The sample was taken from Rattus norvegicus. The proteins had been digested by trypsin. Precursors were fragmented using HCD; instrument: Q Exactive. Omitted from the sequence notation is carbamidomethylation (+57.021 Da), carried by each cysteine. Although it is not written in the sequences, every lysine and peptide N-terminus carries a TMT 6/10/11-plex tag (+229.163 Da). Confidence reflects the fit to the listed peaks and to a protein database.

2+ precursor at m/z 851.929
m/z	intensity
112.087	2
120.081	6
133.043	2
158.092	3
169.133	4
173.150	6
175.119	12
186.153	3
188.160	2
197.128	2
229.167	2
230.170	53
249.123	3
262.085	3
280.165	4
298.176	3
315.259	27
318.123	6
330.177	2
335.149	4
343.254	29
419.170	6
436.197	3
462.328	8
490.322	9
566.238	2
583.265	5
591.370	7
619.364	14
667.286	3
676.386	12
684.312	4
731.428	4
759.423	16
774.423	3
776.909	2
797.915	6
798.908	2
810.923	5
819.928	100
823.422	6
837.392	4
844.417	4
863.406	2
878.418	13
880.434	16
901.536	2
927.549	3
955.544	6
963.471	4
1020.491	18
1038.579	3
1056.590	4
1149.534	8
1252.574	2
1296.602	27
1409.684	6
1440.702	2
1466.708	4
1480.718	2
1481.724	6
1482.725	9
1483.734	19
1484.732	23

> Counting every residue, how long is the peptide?
The peptide is 12 residues long.

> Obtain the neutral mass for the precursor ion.
With 1.00728 as the proton mass, (m/z − 1.00728) × 2 = 1701.843 Da.

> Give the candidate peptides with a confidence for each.
#1 IFEGM(ox)PVTFTCR [0.99]

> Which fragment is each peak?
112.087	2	imm R-NH3
120.081	6	imm F
133.043	2	imm C(cam)
158.092	3	y1-NH3+
169.133	4	n/a
173.150	6	n/a
175.119	12	y1+
186.153	3	n/a
188.160	2	n/a
197.128	2	n/a
229.167	2	n/a
230.170	53	whole tag
249.123	3	n/a
262.085	3	n/a
280.165	4	internal PVT-H2O
298.176	3	internal PVT
315.259	27	a1+
318.123	6	y2-NH3+
330.177	2	n/a
335.149	4	y2+
343.254	29	b1+
419.170	6	y3-NH3+
436.197	3	y3+
462.328	8	a2+
490.322	9	b2+
566.238	2	y4-NH3+
583.265	5	y4+
591.370	7	a3+
619.364	14	b3+
667.286	3	y5-NH3+
676.386	12	b4+
684.312	4	y5+
731.428	4	n/a
759.423	16	b5-CH4SO+
774.423	3	n/a
776.909	2	n/a
797.915	6	n/a
798.908	2	n/a
810.923	5	n/a
819.928	100	parent-CH4SO++
823.422	6	b5+
837.392	4	n/a
844.417	4	n/a
863.406	2	y7-NH3+
878.418	13	n/a
880.434	16	y7+
901.536	2	n/a
927.549	3	n/a
955.544	6	b7-CH4SO+
963.471	4	y8-CH4SO+
1020.491	18	y9-CH4SO+
1038.579	3	n/a
1056.590	4	b8-CH4SO+
1149.534	8	y10-CH4SO+
1252.574	2	n/a
1296.602	27	y11-CH4SO+
1409.684	6	n/a
1440.702	2	n/a
1466.708	4	n/a
1480.718	2	n/a
1481.724	6	n/a
1482.725	9	n/a
1483.734	19	n/a
1484.732	23	n/a